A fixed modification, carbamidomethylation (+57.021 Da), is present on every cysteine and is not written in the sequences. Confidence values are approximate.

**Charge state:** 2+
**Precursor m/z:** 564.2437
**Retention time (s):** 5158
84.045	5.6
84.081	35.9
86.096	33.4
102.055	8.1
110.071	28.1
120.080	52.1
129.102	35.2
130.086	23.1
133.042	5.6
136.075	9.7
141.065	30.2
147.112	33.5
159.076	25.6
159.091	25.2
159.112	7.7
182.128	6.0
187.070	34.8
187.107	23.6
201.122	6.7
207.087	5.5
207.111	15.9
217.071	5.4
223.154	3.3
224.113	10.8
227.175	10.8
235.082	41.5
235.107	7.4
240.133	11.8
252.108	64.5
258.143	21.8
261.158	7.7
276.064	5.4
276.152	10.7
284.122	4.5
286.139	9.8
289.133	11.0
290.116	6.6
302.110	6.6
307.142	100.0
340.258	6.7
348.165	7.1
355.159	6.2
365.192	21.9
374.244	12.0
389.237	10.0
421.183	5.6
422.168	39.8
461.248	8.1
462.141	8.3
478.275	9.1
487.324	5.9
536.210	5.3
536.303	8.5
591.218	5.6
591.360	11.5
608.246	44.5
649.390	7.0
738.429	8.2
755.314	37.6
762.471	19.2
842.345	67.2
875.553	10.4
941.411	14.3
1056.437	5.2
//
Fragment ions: y1 +K 147.11, y2 +C 307.14, y3 +D 422.17, y4 +W 608.25, y5 +F 755.31, y6 +S 842.35, y7 +V 941.41, y8 +D 1056.44, b2 +AD 187.07, b3 +V 286.14, y1-H2O 129.10, y1-NH3 130.09, y2-H2O 289.13, y2-NH3 290.12, y4-NH3 591.22, b4-H2O 355.16, a2 159.08, a3 258.14, internal VS-CO 159.11, internal VS 187.11, internal SF-CO 207.11, internal SF 235.11, internal DC 276.06, internal WD 302.11, internal SFW 421.18, internal WDC 462.14, internal SFWD 536.21, imm. K-NH3 84.08, imm. F 120.08, imm. C(cam) 133.04, imm. W 159.09
Possible peptides:
1) ADVSFWDCK (confidence 0.99)
Formula: C50H70N12O16S
Theoretical neutral mass: 1126.4753 Da
Explained intensity: 62%
Bonds covered: 8 of 8
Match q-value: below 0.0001
Source protein: ATPeF0F (MEDL_62104, A0A8S3V6D8)
Protein's organism: Mytilus edulis
Probably mixed in: NHILLFLEK (2+), giving b2 252.11, y2 276.15, b3 365.19, y3 389.24, b4 478.28, y4 536.30, b5 591.36, y5 649.39, b6 738.43, y6 762.47, y7 875.55

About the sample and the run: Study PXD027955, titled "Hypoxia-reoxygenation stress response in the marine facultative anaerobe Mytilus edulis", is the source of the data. Biological source: Mytilus edulis. The study tests how isolated mitochondria of the blue mussel respond to acute hypoxia-reoxygenation stress (10 min anoxia then 15 min reoxygenation) compared with normoxic controls. Enriched mitochondrial phosphoproteins were analysed by label-free LC-MS/MS in five biological replicates per condition. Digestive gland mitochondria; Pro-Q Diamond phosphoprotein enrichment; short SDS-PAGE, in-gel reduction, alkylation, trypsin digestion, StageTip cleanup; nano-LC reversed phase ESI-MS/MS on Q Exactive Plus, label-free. Recorded for this sample: material: digestive gland mitochondria; extract: phosphoprotein enrichment; treatment: hypoxia-reoxygenation (10 min anoxia, 15 min reoxygenation). The digestion used trypsin.